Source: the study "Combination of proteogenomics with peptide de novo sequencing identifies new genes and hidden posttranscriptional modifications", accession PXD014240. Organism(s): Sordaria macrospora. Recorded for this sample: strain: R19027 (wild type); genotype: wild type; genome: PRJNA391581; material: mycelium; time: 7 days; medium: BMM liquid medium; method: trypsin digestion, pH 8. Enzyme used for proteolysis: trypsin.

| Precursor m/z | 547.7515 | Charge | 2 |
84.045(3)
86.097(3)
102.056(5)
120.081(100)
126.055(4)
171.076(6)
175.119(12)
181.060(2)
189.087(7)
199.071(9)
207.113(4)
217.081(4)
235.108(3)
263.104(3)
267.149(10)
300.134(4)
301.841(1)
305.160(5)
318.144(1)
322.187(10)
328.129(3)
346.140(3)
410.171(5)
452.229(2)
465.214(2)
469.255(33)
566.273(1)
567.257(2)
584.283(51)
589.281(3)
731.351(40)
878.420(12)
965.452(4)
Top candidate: ESFFDFFR (prob. 99%)
Calculated mass: 1093.4869 Da
Matched intensity: 89%
Bond coverage: 7 of 7
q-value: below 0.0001
Protein's organism: Sordaria macrospora
Neutral mass: 1093.488 Da
Peak annotations:
imm(F)	120.081
y4	584.283
y5	731.351
y3	469.255
y1	175.119
y6	878.420
y2	322.187
b2-H2O	199.071
a2	189.087
a1	102.056
internal-FFD	410.171
y2-NH3	305.160
internal-SF-CO	207.113
b2	217.081
y7	965.452
internal-SF	235.108
internal-FD	263.104
b3-H2O	346.140
imm(E-H2O)	84.045
y3-NH3	452.229
y4-NH3	567.257
y4-H2O	566.273